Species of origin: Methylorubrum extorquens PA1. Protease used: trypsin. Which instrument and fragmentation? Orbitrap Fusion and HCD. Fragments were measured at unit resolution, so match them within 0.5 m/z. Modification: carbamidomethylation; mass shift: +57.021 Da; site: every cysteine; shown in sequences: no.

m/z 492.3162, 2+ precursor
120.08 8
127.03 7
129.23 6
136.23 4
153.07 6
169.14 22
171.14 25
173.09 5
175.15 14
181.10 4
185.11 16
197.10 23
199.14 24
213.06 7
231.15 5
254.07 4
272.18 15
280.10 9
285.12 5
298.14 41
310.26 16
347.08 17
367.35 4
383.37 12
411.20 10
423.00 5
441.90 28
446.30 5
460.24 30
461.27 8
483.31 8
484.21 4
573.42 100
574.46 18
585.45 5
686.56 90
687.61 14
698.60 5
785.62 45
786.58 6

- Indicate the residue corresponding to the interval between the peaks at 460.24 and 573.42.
  The gap equals 113.18 and corresponds to leucine or isoleucine (L/I), which has a residue mass of 113.08.

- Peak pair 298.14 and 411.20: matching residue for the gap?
  Gap of 113.06 observed, consistent with residue mass 113.08 for leucine or isoleucine (L/I).

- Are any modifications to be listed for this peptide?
  Modifications to report: none.

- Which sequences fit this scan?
    TPVIILTAR 99%

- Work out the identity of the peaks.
  175.15 y1 | 347.08 y3 | 460.24 y4 | 573.42 y5 | 686.56 y6 | 785.62 y7 | 441.90 y8(2+) | 199.14 b2 | 298.14 b3 | 411.20 b4 | 181.10 b2-18 | 280.10 b3-18 | 171.14 a2 | 383.37 a4 | 483.31 p-18(2+) | 461.27 y4+i | 574.46 y5+i | 687.61 y6+i | 786.58 y7+i

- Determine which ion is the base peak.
  The ion y5 gives the peak at m/z 573.42; it corresponds to the last 5 residues (ILTAR), charge 1+.

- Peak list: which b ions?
  b2, b3 and b4.

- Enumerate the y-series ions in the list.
  y1, y3, y4, y5, y6, y7 and y8.